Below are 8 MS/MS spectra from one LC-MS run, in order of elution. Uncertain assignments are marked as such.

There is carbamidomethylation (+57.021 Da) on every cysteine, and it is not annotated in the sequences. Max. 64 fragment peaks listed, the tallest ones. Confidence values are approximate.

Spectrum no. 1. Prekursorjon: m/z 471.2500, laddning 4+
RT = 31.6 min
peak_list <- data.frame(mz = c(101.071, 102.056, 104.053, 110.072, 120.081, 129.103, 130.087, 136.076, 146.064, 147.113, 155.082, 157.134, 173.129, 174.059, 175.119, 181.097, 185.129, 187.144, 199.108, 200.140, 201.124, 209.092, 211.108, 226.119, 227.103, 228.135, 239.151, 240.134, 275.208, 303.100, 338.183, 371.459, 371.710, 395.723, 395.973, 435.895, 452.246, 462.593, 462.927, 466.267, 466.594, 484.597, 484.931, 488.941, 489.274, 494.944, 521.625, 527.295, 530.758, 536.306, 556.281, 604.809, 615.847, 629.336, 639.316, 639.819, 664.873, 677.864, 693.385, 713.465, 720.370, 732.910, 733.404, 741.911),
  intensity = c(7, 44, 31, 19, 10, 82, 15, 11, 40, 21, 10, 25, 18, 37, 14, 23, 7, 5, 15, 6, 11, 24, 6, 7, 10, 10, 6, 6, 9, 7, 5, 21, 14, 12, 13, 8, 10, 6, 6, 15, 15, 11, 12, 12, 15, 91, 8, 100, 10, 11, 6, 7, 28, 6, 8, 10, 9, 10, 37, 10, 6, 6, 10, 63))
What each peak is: 147.113 -> y1; 275.208 -> y2; 536.306 -> y10++; 664.873 -> y13++; 693.385 -> y14++; 462.593 -> y14+++; 741.911 -> y15++; 494.944 -> y15+++; 371.459 -> y15++++; 527.295 -> y16+++; 395.723 -> y16++++; 174.059 -> b1; 303.100 -> b2; 129.103 -> y1-H2O; 130.087 -> y1-NH3; 732.910 -> y15-H2O++; 733.404 -> y15-NH3++; 146.064 -> a1; 155.082 -> int. PG; 173.129 -> int. SL-CO; 199.108 -> int. EP-CO; 201.124 -> int. SL; 209.092 -> int. EP-H2O; 227.103 -> int. EP; 102.056 -> Imm-E; 104.053 -> Imm-M; 371.710 -> y15++++ M+1; 395.973 -> y16++++ M+1; 462.927 -> y14+++ M+1
Leading candidate: [Acetyl]-MEPPGGSLGPGRGTRDKK, probability 90%
From protein: Protein diaphanous homolog 1 (DIAPH1, O60610)
Residues: 1-18
Taxon: Homo sapiens

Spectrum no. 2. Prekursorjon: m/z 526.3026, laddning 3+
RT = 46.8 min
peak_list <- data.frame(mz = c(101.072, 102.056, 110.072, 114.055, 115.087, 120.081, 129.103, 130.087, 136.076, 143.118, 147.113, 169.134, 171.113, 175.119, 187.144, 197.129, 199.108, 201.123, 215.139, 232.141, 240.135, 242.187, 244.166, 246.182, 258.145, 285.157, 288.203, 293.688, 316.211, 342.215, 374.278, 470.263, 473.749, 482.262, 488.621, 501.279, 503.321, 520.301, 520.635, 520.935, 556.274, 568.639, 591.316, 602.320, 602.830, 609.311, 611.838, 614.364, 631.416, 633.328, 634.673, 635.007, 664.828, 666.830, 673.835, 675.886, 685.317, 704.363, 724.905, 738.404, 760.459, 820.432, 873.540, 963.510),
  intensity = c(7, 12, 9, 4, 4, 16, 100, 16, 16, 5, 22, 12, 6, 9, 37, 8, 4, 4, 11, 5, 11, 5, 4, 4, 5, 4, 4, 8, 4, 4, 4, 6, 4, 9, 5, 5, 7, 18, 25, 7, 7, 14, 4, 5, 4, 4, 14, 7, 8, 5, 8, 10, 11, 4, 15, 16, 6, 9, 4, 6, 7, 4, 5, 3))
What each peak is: 147.113 -> y1; 246.182 -> y2; 374.278 -> y3; 503.321 -> y4; 631.416 -> y5; 316.211 -> y5++; 760.459 -> y6; 873.540 -> y7; 611.838 -> y10++; 675.886 -> y11++; 488.621 -> y12+++; 114.055 -> b1; 470.263 -> b4; 633.328 -> b5; 704.363 -> b6; 473.749 -> b8++; 602.320 -> b10++; 129.103 -> y1-H2O; 130.087 -> y1-NH3; 602.830 -> y10-H2O++; 520.301 -> precursor-H2O+++; 520.635 -> precursor-NH3+++; 102.056 -> Imm-E; 136.076 -> Imm-Y
Leading candidate: [Acetyl]-ALKDYALEKEKVK, probability 99%
From protein: DNA replication licensing factor MCM7 (MCM7, P33993)
Residues: 2-14
Taxon: Homo sapiens

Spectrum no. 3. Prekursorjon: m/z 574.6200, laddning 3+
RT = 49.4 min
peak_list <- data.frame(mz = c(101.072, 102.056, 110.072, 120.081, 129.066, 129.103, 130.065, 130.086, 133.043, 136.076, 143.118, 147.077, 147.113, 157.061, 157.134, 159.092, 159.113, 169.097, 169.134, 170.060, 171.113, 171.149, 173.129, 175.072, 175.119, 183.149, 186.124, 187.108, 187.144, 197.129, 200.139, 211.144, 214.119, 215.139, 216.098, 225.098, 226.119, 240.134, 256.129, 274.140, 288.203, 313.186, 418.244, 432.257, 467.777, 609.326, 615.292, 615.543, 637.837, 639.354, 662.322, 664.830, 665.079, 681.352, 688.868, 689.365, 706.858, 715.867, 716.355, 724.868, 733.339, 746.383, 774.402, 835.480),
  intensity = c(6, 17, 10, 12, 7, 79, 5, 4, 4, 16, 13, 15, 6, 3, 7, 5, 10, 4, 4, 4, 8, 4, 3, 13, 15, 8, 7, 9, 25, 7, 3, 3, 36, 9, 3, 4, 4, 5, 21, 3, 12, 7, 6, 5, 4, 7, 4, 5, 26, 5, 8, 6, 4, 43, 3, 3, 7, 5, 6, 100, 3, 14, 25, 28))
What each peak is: 175.119 -> y1; 288.203 -> y2; 609.326 -> y11++; 637.837 -> y12++; 681.352 -> y13++; 724.868 -> y14++; 774.402 -> y15++; 175.072 -> b2; 274.140 -> b3; 715.867 -> y14-H2O++; 716.355 -> y14-NH3++; 157.061 -> b2-H2O; 256.129 -> b3-H2O; 147.077 -> a2; 101.072 -> Imm-Q; 102.056 -> Imm-E
Leading candidate: SSVSSGGAGRLSMQELR, probability 90%
From protein: Kinetochore protein NDC80 homolog (NDC80, O14777)
Residues: 4-20
Taxon: Homo sapiens

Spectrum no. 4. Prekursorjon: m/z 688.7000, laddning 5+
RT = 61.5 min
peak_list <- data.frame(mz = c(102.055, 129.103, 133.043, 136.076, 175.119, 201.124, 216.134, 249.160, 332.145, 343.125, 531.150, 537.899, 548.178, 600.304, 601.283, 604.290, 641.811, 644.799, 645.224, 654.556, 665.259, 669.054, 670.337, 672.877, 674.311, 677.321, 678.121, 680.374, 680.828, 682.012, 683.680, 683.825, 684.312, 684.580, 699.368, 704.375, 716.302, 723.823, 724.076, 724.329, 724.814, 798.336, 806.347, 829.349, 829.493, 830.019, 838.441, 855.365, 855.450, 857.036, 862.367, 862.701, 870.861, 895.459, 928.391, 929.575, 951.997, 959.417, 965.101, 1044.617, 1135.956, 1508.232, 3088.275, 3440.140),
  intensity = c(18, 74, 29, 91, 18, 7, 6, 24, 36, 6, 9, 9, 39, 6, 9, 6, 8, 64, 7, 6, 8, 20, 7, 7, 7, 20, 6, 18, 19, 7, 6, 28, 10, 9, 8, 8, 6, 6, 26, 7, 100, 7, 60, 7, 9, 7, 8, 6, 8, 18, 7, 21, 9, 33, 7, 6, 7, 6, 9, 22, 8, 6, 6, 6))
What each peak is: 175.119 -> y1; 600.304 -> y4; 699.368 -> y5; 601.283 -> y9++; 644.799 -> y10++; 724.814 -> y11++; 806.347 -> y12++; 537.899 -> y12+++; 870.861 -> y13++; 1135.956 -> y17++; 829.349 -> y19+++; 862.367 -> y20+++; 548.178 -> b5; 645.224 -> b6; 855.365 -> b8; 716.302 -> y11-NH3++; 531.150 -> b5-NH3; 3088.275 -> b26-NH3; 216.134 -> int. SK; 102.055 -> Imm-E; 133.043 -> Imm-C(cam); 136.076 -> Imm-Y; 862.701 -> y20+++ M+1
Leading candidate: SGCENPPIVSKDWDNEYCSNECVVKHCR, probability 90%
From protein: TOX high mobility group box family member 4 (TOX4, O94842)
Residues: 575-602
Taxon: Homo sapiens

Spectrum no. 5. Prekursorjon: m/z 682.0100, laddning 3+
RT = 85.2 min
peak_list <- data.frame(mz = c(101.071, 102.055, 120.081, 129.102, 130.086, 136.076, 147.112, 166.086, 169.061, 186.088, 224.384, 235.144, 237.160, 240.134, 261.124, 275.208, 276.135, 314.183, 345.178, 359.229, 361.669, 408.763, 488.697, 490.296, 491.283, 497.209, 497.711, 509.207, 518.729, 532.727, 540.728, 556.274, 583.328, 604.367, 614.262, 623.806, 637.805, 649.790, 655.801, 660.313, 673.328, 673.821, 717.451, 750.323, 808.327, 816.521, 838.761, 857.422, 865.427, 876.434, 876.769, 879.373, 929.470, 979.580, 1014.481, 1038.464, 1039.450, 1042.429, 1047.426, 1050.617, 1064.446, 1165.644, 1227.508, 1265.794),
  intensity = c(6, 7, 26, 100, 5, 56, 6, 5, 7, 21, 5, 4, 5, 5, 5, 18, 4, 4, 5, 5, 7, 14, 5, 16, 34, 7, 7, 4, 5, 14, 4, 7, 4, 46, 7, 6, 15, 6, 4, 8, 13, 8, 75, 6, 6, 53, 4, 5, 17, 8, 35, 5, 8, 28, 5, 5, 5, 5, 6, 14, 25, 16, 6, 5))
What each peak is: 147.112 -> y1; 275.208 -> y2; 491.283 -> y4; 604.367 -> y5; 717.451 -> y6; 359.229 -> y6++; 816.521 -> y7; 408.763 -> y7++; 979.580 -> y8; 490.296 -> y8++; 1050.617 -> y9; 1165.644 -> y10; 583.328 -> y10++; 865.427 -> y14++; 929.470 -> y15++; 186.088 -> b2; 314.183 -> b3; 750.323 -> b6; 497.209 -> b8++; 1064.446 -> b9; 532.727 -> b9++; 1227.508 -> b10; 614.262 -> b10++; 129.102 -> y1-H2O; 130.086 -> y1-NH3; 169.061 -> b2-NH3; 488.697 -> b8-NH3++; 1047.426 -> b9-NH3; 276.135 -> int. FQ; 345.178 -> int. SEK; 101.071 -> Imm-Q; 102.055 -> Imm-E; 120.081 -> Imm-F; 136.076 -> Imm-Y; 497.711 -> b8++ M+1
Leading candidate: GQKCEFQDAYVLLSEKK isolated at M+1, probability 90%
From protein: 60 kDa heat shock protein, mitochondrial (HSPD1, P10809)
Residues: 234-250
Taxon: Homo sapiens

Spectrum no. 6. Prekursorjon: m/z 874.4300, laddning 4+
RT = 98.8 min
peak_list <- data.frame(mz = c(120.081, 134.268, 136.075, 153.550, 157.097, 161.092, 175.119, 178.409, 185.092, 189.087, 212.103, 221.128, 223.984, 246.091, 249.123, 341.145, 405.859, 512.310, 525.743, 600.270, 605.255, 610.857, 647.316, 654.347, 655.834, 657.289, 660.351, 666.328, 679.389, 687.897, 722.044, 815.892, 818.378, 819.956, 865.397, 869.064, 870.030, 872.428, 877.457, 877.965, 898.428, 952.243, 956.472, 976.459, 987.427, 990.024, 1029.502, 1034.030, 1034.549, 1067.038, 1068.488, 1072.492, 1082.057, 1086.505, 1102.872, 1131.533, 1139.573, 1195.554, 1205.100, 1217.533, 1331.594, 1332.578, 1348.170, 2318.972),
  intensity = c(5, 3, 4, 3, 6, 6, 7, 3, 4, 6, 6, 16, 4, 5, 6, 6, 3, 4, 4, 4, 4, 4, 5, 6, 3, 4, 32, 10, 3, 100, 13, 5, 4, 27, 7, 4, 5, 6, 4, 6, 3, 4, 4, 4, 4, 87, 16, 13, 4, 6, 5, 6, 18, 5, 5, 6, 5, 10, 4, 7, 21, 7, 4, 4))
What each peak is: 175.119 -> y1; 610.857 -> y11++; 687.897 -> y13++; 819.956 -> y15++; 877.457 -> y16++; 990.024 -> y18++; 660.351 -> y18+++; 1082.057 -> y20++; 1139.573 -> y21++; 1205.100 -> y22++; 1102.872 -> y31+++; 189.087 -> b2; 987.427 -> b10; 1086.505 -> b11; 1217.533 -> b12; 1332.578 -> b13; 679.389 -> y13-NH3++; 1068.488 -> b11-H2O; 600.270 -> b12-H2O++; 161.092 -> a2; 157.097 -> int. PS-CO; 185.092 -> int. PS; 341.145 -> int. PQD; 605.255 -> int. PQDTY; 136.075 -> Imm-Y; 877.965 -> y16++ M+1
Leading candidate: TSSDSALHTSVMN[Deamidated]PSPQDTYPGPTPPSILPSRR, probability 70%; else TSSDSALHTSVMNPSPQDTYPGPTPPSILPSRR isolated at M+1, probability 20%
From protein: CREB-regulated transcription coactivator 2 (CRTC2, Q53ET0)
Residues: 169-201
Taxon: Homo sapiens

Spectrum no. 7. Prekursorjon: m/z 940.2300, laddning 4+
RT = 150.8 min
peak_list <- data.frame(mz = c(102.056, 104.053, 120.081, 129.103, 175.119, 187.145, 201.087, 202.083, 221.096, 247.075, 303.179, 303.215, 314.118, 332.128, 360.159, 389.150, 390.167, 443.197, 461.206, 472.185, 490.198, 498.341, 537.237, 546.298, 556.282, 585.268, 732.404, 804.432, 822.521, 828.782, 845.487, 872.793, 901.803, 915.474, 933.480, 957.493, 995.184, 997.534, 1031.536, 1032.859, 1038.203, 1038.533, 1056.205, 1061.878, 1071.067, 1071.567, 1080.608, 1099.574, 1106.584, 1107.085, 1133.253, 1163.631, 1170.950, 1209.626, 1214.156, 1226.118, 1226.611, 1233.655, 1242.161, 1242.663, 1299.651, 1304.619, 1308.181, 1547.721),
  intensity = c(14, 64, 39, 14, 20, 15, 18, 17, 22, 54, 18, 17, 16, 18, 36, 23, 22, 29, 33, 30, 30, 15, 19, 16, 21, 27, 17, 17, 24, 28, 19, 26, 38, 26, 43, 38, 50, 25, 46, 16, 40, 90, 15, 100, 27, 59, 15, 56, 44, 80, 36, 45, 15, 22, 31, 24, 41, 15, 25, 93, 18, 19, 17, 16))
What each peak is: 175.119 -> y1; 303.179 -> y2; 732.404 -> y6; 845.487 -> y7; 804.432 -> y20+++; 957.493 -> y24+++; 995.184 -> y25+++; 1038.203 -> y26+++; 1061.878 -> y27+++; 1099.574 -> y28+++; 1133.253 -> y29+++; 1170.950 -> y30+++; 247.075 -> b2; 360.159 -> b3; 461.206 -> b4; 443.197 -> b4-H2O; 556.282 -> b5-H2O; 314.118 -> int. EMA-H2O; 332.128 -> int. EMA; 389.150 -> int. QEM; 102.056 -> Imm-E; 104.053 -> Imm-M; 1038.533 -> y26+++ M+1
Leading candidate: MDLTLAELQEMASRQQQQIEAQQQLLATKEQR isolated at M+1, probability 15%; else MDLTLAELQEMASRQQQQIEAQQ[Deamidated]QLLATKEQR, probability 10%; else MDLTLAELQEMASRQQQQIEAQQQ[Deamidated]LLATKEQR, probability 10%; else MDLTLAELQEMASRQQQQIEAQ[Deamidated]QQLLATKEQR, probability 10%

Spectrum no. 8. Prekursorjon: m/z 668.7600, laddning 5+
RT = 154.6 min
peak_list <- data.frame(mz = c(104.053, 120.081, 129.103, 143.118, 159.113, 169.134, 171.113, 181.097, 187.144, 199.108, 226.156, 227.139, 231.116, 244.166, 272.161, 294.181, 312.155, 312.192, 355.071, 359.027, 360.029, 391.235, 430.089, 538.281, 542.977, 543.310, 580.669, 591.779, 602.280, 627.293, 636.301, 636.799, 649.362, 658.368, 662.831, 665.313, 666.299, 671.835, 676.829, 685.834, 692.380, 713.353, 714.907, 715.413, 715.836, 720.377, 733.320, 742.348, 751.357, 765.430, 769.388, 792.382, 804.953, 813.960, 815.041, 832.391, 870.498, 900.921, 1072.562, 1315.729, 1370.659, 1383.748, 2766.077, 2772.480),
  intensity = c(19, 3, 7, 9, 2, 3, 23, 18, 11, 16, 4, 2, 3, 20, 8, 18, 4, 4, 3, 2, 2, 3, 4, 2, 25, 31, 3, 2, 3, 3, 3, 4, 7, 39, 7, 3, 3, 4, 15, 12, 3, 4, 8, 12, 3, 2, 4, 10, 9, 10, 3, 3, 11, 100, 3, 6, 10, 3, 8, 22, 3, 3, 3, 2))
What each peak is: 244.166 -> y2; 391.235 -> y3; 1315.729 -> y11; 658.368 -> y11++; 714.907 -> y12++; 765.430 -> y13++; 813.960 -> y14++; 542.977 -> y14+++; 870.498 -> y15++; 580.669 -> y15+++; 171.113 -> b2; 272.161 -> b3; 769.388 -> b7; 636.301 -> b12++; 1370.659 -> b13; 685.834 -> b13++; 751.357 -> b14++; 129.103 -> y1-H2O; 226.156 -> y2-H2O; 227.139 -> y2-NH3; 649.362 -> y11-H2O++; 804.953 -> y14-H2O++; 627.293 -> b12-H2O++; 676.829 -> b13-H2O++; 742.348 -> b14-H2O++; 792.382 -> b15-NH3++; 143.118 -> a2; 181.097 -> int. TP-H2O; 199.108 -> int. TP; 231.116 -> int. VM; 294.181 -> int. LPT-H2O; 312.155 -> int. PVD; 312.192 -> int. LPT; 104.053 -> Imm-M; 120.081 -> Imm-F; 543.310 -> y14+++ M+1; 636.799 -> b12++ M+1; 715.413 -> y12++ M+1
Leading candidate: VATPVDWKDGDSVMVLPTIPEEEAKKLFPK, probability 90%
From protein: Peroxiredoxin-6 (PRDX6, P30041)
Residues: 175-204
Taxon: Homo sapiens

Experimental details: The sample material stems from Homo sapiens. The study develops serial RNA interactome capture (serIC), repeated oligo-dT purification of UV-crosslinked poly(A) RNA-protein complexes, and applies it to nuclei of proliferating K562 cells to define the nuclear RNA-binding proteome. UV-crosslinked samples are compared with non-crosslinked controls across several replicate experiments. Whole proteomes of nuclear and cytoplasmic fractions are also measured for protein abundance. Conditions of this sample: strain: K562; material: cytoplasmic fraction; extract: total protein; method: nanoLC-MS/MS Q Exactive Plus, data-dependent. Digestion of the proteins employed trypsin. Which fragmentation method? HCD.